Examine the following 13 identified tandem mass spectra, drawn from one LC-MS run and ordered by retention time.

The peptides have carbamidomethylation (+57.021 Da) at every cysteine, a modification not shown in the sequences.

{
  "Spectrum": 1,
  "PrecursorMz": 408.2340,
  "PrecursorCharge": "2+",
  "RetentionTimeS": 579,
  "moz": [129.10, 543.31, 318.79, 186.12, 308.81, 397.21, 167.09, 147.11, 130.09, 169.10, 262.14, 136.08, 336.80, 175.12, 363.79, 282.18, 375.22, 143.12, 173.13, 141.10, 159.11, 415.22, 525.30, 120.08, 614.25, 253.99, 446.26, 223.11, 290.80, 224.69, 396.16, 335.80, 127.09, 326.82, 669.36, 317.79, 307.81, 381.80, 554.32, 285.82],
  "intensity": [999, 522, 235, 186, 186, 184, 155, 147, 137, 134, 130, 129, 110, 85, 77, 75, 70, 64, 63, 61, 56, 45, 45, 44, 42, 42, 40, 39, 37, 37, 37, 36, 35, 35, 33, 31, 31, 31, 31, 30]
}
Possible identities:
  SGKPALDK, probability 0.99
Modifications: none
Elemental formula: C35H62N10O12
Precursor error: -1.7 ppm
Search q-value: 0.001
Labelled peaks: 129.10 y1-H2O, 130.09 y1-NH3, 147.11 y1, 262.14 y2, 282.18 int(PAL), 375.22 y3, 397.21 int(PALD), 446.26 y4, 525.30 y5-H2O, 543.31 y5, 554.32 b6, 669.36 b7

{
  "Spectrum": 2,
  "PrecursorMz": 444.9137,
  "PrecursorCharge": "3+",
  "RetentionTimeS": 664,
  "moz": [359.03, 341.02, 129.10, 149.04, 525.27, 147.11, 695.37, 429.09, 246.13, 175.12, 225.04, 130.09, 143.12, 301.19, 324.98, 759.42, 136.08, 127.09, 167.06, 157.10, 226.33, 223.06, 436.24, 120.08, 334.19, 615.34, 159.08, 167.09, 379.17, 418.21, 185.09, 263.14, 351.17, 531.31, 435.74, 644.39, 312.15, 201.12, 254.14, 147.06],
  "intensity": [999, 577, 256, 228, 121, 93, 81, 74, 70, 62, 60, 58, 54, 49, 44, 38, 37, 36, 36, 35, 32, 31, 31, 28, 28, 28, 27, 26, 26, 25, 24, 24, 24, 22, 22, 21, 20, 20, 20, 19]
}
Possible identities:
  SPAKPDVLPSGHK, probability 0.90
Modifications: none
Elemental formula: C59H97N17O18
Precursor error: -0.4 ppm
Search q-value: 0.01
Labelled peaks: 129.10 y1-H2O, 130.09 y1-NH3, 147.11 y1, 157.10 a2, 185.09 b2, 254.14 y5-H2O²⁺, 263.14 y5²⁺, 525.27 y5, 695.37 b7

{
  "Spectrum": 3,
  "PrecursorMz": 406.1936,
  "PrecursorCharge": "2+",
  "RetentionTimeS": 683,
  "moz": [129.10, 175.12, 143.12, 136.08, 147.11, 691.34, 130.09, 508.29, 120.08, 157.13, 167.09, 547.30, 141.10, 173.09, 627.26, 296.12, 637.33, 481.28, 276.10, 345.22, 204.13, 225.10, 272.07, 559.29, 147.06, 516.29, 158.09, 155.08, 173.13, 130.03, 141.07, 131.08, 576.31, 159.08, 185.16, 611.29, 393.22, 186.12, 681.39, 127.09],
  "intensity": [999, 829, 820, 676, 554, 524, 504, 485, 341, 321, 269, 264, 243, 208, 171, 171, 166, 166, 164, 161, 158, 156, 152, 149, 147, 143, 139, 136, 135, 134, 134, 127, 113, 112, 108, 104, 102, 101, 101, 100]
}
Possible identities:
  AEAM(+15.99)AFR, probability 0.90
Modifications: oxidation on M4
Elemental formula: C34H54N10O11S
Precursor error: +4.0 ppm
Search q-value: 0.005
From protein: DNA repair RAD52-like protein 1, mitochondrial (RAD52-1, Q9FVV7)
Residues: 152-158
Taxon: Arabidopsis thaliana
Labelled peaks: 120.08 imm. F, 158.09 y1-NH3, 173.09 a2, 175.12 y1, 393.22 y3, 547.30 y5-CH4SO, 611.29 y5

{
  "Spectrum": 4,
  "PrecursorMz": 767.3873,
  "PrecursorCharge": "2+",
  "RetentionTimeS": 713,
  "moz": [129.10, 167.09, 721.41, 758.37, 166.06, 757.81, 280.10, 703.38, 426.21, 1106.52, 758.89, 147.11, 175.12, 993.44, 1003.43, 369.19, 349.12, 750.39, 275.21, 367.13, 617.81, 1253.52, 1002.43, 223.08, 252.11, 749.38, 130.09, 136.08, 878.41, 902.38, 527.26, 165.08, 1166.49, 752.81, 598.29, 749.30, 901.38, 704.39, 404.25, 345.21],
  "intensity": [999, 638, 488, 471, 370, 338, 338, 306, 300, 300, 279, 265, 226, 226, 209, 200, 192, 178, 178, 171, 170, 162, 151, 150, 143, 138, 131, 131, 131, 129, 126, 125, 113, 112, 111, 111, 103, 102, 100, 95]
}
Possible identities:
  EGLKLDETEDEKK, probability 0.98
Modifications: none
Elemental formula: C64H108N16O27
Precursor error: +2.0 ppm
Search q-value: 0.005
Labelled peaks: 129.10 y1-H2O, 130.09 y1-NH3, 147.11 y1, 275.21 y2, 404.25 y3, 617.81 y10²⁺, 878.41 y7, 993.44 y8, 1106.52 y9

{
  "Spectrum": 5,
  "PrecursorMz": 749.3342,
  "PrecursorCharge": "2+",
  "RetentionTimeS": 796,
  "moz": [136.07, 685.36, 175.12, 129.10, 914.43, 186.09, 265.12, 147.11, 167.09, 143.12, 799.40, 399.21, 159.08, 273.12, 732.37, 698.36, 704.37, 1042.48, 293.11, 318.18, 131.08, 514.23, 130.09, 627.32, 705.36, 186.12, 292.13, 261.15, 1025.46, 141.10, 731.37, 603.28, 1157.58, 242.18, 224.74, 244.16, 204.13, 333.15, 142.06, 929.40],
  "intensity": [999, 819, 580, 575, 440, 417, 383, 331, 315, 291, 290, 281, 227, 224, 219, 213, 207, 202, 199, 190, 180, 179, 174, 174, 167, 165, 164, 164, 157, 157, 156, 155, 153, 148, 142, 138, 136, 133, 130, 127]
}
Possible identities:
  EYYQDTALDSHR, probability 0.99
Modifications: none
Elemental formula: C64H92N18O24
Precursor error: +0.4 ppm
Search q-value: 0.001
Labelled peaks: 136.07 imm. Y, 175.12 y1, 265.12 a2, 292.13 int(YQ), 293.11 b2, 399.21 y3, 514.23 y4, 603.28 y10²⁺, 627.32 y5, 698.36 y6, 799.40 y7, 914.43 y8, 1025.46 y9-NH3, 1042.48 y9

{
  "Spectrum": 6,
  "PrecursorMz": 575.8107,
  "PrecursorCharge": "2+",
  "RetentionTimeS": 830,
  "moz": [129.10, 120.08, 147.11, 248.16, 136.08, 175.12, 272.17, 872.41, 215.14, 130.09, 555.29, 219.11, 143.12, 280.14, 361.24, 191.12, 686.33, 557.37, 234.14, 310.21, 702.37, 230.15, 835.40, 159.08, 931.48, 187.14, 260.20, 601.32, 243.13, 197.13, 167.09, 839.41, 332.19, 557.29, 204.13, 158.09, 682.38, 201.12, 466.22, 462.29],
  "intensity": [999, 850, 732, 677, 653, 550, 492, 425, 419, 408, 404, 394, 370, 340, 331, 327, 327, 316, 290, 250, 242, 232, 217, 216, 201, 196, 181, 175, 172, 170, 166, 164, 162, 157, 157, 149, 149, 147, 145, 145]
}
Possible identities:
  TPLHTPDELK, probability 0.85
  none of these, probability 0.15
Modifications: none
Elemental formula: C51H83N13O17
Precursor error: +3.4 ppm
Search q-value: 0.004
Labelled peaks: 129.10 y1-H2O, 130.09 y1-NH3, 147.11 y1, 260.20 y2, 601.32 y5, 702.37 y6, 839.41 y7

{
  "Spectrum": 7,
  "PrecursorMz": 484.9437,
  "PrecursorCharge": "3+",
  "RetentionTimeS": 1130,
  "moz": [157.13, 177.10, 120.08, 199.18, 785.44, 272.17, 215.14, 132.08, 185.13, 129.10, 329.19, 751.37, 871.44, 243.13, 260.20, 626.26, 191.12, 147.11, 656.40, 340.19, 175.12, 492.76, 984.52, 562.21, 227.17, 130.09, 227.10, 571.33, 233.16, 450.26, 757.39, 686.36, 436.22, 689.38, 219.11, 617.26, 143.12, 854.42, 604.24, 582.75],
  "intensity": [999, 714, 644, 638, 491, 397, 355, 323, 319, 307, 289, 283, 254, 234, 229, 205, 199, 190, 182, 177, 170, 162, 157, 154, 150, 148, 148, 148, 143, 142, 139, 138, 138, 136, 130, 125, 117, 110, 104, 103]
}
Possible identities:
  LIEILNADNKPGR, probability 0.99
Modifications: none
Elemental formula: C63H109N19O20
Precursor error: -0.2 ppm
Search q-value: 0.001
Labelled peaks: 175.12 y1, 199.18 a2, 227.17 b2, 329.19 y3, 436.22 y8²⁺, 492.76 y9²⁺, 571.33 y5, 686.36 y6, 757.39 y7, 871.44 y8, 984.52 y9

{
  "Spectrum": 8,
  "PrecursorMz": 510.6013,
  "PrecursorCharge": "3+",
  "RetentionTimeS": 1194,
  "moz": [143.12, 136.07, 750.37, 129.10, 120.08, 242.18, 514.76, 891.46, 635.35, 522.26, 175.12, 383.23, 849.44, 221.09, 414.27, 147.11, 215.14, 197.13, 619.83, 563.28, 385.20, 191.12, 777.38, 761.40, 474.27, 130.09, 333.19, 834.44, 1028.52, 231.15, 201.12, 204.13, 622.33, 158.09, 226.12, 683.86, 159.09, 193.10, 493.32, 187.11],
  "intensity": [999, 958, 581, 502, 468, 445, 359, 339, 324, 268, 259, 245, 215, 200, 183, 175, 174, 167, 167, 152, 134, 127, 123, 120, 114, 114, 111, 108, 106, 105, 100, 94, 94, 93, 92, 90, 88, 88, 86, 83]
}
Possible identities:
  YGAPLHGGFGVGLER, probability 0.99
Modifications: none
Elemental formula: C70H104N20O19
Precursor error: +2.2 ppm
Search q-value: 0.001
Labelled peaks: 120.08 imm. F, 136.07 imm. Y, 158.09 y1-NH3, 175.12 y1, 193.10 a2, 221.09 b2, 226.12 int(GAP), 474.27 y4, 514.76 y10²⁺, 619.83 y12²⁺, 683.86 y14²⁺, 834.44 y8, 891.46 y9, 1028.52 y10

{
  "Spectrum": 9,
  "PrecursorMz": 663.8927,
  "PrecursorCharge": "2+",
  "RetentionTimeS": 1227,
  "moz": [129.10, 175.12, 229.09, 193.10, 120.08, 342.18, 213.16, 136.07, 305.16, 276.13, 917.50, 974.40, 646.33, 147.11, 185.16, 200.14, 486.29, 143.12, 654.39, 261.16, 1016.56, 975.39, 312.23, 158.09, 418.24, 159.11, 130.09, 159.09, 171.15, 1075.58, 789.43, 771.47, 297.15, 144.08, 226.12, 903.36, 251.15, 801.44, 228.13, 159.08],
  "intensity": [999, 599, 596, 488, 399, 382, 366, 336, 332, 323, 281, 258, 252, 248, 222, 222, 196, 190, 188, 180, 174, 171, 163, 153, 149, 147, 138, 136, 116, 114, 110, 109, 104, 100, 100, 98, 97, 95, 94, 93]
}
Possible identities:
  KAENIVALLNNK, probability 0.90
Modifications: none
Elemental formula: C58H103N17O18
Precursor error: +3.1 ppm
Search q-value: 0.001
Labelled peaks: 129.10 y1-H2O, 130.09 y1-NH3, 147.11 y1, 200.14 b2, 261.16 y2, 771.47 y7

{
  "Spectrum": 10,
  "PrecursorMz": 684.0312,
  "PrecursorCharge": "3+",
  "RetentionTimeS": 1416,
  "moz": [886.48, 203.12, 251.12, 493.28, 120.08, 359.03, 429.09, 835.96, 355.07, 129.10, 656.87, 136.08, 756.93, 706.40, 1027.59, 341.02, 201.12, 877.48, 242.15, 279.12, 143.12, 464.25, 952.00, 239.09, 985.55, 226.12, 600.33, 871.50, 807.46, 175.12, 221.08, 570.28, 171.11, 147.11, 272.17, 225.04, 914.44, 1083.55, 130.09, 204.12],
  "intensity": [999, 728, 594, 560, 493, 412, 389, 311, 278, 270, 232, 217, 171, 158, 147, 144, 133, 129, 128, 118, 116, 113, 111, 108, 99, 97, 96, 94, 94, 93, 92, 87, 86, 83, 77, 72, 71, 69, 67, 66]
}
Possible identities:
  FMTGTTVLVDGAQSLTRPR, probability 0.99
Modifications: none
Elemental formula: C88H148N26O28S
Precursor error: +2.0 ppm
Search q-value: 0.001
Labelled peaks: 120.08 imm. F, 175.12 y1, 201.12 int(TV), 251.12 a2, 272.17 y2, 279.12 b2, 493.28 y9²⁺, 600.33 y11²⁺, 656.87 y12²⁺, 706.40 y13²⁺, 756.93 y14²⁺, 807.46 y15²⁺, 835.96 y16²⁺, 877.48 y17-H2O²⁺, 886.48 y17²⁺, 952.00 y18²⁺, 985.55 y9, 1083.55 y10-NH3

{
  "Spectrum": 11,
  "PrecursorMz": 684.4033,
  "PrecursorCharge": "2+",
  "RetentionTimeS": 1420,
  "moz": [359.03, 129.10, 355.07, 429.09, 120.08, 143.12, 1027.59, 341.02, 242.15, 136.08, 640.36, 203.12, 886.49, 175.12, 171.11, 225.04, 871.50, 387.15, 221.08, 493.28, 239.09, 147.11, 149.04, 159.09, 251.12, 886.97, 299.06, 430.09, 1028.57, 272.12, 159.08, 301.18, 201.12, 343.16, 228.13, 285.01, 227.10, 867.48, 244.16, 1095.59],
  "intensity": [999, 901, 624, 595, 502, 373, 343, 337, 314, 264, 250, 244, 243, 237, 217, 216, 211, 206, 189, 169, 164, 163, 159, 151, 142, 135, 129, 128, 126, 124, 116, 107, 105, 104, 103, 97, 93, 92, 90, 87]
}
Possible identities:
  AVAVGVDAIIVQGR, probability 0.90
Modifications: none
Elemental formula: C60H106N18O18
Precursor error: -0.9 ppm
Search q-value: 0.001
Labelled peaks: 143.12 a2, 171.11 b2, 175.12 y1, 242.15 b3, 871.50 y8, 1027.59 y10

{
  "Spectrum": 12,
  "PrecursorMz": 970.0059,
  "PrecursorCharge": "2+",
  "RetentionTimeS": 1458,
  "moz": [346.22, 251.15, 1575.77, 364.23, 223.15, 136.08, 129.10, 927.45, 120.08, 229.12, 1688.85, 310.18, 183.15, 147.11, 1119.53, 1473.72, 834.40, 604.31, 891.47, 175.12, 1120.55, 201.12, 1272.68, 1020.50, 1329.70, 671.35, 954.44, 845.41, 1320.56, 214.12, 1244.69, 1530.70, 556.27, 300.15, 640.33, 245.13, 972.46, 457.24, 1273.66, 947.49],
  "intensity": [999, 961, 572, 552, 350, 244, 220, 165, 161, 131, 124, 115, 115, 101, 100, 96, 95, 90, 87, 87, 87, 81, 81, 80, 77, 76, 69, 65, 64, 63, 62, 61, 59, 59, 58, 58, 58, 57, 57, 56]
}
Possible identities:
  HLIPSSNAVESTVFFYK, probability 0.99
Modifications: none
Elemental formula: C91H135N21O26
Precursor error: +4.4 ppm
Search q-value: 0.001
Labelled peaks: 120.08 imm. F, 129.10 y1-H2O, 136.08 imm. Y, 147.11 y1, 201.12 int(TV), 223.15 a2, 229.12 int(VE), 251.15 b2, 300.15 int(AVE), 310.18 y2, 346.22 b3-H2O, 364.23 b3, 457.24 y3, 604.31 y4, 891.47 y7, 1020.50 y8, 1575.77 y14, 1688.85 y15

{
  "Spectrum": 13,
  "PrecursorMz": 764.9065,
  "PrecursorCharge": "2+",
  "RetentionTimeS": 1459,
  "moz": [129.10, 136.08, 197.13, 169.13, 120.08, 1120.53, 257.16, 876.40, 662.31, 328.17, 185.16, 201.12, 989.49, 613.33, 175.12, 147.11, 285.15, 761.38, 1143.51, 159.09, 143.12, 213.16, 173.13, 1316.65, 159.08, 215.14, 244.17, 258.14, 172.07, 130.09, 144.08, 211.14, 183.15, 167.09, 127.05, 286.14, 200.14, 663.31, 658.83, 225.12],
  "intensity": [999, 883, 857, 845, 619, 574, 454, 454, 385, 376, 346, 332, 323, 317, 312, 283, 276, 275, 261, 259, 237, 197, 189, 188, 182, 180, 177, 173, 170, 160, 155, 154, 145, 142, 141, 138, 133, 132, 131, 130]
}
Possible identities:
  VLPVMIDVGTNNEK, probability 0.99
Modifications: none
Elemental formula: C66H113N17O22S
Precursor error: +1.2 ppm
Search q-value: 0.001
From protein: NAD-dependent malic enzyme 1, mitochondrial (NAD-ME1, Q9SIU0)
Residues: 229-242
Taxon: Arabidopsis thaliana
Labelled peaks: 129.10 y1-H2O, 130.09 y1-NH3, 147.11 y1, 185.16 a2, 213.16 b2, 328.17 int(PVM), 658.83 y12²⁺, 662.31 y6, 761.38 y7, 876.40 y8, 989.49 y9, 1120.53 y10, 1316.65 y12

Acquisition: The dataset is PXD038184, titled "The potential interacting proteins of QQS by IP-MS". The sample under study is from Arabidopsis thaliana. Sample conditions: material: anthers; time: flower stage 12-15; extract: immunoprecipitate. Proteolytic enzyme: trypsin. The fragmentation method was HCD, and the measurements were made on LTQ.